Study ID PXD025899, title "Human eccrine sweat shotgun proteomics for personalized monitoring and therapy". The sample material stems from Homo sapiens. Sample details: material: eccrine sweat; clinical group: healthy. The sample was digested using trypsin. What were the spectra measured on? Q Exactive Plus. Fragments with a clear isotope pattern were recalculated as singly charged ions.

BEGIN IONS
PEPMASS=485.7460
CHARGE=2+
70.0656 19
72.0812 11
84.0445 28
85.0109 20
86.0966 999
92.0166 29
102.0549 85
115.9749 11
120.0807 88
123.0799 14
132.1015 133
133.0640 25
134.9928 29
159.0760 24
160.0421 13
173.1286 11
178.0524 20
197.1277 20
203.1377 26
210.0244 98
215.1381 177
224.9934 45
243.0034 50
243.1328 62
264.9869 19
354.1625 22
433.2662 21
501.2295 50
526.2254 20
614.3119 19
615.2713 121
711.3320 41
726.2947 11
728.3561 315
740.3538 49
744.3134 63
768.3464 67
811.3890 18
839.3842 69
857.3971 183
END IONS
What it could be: no confident match
Measured neutral mass: 969.477 Da